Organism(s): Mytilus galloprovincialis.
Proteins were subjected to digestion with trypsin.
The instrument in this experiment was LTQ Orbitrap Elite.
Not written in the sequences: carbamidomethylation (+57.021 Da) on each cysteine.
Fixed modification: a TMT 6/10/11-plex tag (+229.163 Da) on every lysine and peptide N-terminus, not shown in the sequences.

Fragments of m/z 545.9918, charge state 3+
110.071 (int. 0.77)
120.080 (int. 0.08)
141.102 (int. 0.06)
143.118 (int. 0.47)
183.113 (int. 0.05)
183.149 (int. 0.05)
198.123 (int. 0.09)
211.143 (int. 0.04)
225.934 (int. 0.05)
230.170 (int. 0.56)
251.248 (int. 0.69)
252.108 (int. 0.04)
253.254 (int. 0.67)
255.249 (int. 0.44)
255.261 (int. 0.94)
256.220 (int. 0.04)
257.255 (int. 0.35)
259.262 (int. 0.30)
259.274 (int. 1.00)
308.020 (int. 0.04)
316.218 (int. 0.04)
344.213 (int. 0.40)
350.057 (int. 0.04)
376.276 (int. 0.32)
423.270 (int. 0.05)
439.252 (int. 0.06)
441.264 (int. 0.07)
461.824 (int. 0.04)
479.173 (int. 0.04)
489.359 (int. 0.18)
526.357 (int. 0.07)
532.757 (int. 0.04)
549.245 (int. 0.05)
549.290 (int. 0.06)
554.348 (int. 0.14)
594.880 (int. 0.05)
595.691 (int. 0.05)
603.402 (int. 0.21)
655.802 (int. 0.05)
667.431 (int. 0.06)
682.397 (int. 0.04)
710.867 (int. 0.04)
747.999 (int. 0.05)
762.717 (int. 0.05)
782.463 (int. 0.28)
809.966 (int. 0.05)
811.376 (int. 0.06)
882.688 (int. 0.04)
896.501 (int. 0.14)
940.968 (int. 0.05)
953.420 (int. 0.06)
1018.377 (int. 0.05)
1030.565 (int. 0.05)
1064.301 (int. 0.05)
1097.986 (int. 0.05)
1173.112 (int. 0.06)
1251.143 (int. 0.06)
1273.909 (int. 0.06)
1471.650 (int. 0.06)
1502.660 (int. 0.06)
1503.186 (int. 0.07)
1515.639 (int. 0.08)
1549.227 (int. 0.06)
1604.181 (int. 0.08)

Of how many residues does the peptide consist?
10 residues long.

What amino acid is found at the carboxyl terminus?
K = lysine.

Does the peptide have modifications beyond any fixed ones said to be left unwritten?
No, none.

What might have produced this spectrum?
- NPLLDNHNLK (very high, 99%)

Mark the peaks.
110.07 → Imm-H
230.17 → tag ion
316.22 → a1
344.21 → b1
376.28 → y1
439.25 → internal PLLD
441.26 → b2
489.36 → y2
526.36 → a3
554.35 → b3
603.40 → y3
667.43 → b4
782.46 → b5
896.50 → b6

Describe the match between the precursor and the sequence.
Calculation gives m/z 545.9909, hence an error of +1.6 ppm.

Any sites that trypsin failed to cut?
Zero missed sites.

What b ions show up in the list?
b1, b2, b3, b4, b5 and b6.